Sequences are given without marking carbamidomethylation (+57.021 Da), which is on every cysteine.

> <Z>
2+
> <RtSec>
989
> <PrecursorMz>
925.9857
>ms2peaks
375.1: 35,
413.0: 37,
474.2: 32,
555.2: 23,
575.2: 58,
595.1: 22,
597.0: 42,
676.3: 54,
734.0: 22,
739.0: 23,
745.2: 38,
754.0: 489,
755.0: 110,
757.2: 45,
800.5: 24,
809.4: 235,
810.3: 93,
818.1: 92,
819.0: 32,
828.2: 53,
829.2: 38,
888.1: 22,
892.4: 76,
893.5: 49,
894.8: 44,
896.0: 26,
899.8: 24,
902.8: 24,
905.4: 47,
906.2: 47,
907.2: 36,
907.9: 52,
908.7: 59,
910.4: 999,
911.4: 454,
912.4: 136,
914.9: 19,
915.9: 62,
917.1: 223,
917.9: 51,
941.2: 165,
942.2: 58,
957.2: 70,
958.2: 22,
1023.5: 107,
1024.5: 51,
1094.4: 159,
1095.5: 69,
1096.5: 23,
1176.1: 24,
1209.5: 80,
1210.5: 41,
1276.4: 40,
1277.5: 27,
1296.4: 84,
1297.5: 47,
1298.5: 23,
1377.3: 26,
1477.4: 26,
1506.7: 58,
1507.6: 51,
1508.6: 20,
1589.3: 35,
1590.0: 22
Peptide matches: {"SEQPLSDALPHTTVISR": "high"}
Molecular formula: C79H131N23O28; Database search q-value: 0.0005; Observed mass: 1849.957 Da; Order not shown by the fragments: S1-E2, P4-L5, P10-H11, I15-R17
Fragment matches: y(3) 375.1, y(4) 474.2, b(5) 555.2, y(5) 575.2, y(6) 676.3, y(14)²⁺ 754.0, b(7) 757.2, y(15)-H2O²⁺ or y(15)-NH3²⁺ 809.4, y(15)²⁺ 818.1, b(8) 828.2, y(8)-H2O 892.4, y(8)-H2O isotope 893.5, y(8) 910.4, y(8) isotope 911.4, p-H2O²⁺ 917.1, b(9) 941.2, b(9) isotope 942.2, y(9) 1023.5, y(9) isotope 1024.5, y(10) 1094.4, y(10) isotope 1095.5, y(11) 1209.5, y(11) isotope 1210.5, b(12) 1276.4, b(12) isotope 1277.5, y(12) 1296.4, y(12) isotope 1297.5, y(14) 1506.7, y(14) isotope 1507.6

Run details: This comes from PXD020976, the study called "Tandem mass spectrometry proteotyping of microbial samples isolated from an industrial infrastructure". Proteins were cut into peptides with trypsin. The instrument used was LTQ Orbitrap. Expect fragment mass errors of up to 0.5 m/z.